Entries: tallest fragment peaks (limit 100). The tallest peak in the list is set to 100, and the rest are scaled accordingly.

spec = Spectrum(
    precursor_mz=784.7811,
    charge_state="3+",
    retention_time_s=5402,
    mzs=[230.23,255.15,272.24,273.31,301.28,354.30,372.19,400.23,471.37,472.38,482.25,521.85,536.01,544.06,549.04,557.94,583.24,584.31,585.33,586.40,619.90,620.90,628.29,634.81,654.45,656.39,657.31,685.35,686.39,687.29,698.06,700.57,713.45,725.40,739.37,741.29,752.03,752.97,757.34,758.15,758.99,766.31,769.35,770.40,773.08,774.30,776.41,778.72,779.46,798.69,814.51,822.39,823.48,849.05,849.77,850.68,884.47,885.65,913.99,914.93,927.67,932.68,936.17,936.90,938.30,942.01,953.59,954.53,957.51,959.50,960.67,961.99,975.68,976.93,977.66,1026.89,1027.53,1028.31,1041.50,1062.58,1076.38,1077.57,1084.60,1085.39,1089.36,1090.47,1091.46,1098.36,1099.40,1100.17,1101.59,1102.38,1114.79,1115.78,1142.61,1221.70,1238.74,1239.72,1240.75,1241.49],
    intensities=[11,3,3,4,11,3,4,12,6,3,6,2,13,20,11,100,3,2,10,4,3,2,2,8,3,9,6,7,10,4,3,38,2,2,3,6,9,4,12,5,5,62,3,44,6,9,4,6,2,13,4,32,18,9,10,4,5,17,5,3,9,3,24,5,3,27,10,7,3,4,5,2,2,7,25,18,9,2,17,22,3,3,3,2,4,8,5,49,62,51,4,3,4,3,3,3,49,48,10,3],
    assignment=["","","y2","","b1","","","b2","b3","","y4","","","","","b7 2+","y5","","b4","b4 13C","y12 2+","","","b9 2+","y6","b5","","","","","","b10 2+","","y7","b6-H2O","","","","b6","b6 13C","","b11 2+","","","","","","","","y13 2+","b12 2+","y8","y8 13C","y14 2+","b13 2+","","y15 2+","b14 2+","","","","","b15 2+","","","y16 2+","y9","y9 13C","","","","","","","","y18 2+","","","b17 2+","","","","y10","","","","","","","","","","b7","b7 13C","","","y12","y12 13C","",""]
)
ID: [TMT6plex]-AVANATK[TMT6plex]PGMMPAATPLPR
Estimated probability: 99%
Could also be: -
Modified residues: a TMT 6/10/11-plex tag on the N-terminus and a TMT 6/10/11-plex tag on K7 | Molecular formula: C98[13C]8H180N26[15N]2O27S2 | Error: -0.4 ppm | Matched intensity: 53% | Termini: one end was not made by the enzyme | Residues the ladder does not order: P8-G9, P16-L17, P18-R19

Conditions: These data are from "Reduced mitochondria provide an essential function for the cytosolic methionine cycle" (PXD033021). The sample was prepared from Paratrimastix pyriformis. Recorded for this sample: material: cells; tmt channels: differential centrifugation subcellular fractions (LOPIT). The proteins underwent trypsin digestion. MS instrument: Orbitrap Fusion | fragmentation: CID. Low-resolution MS/MS; allow 0.5 m/z on fragment masses.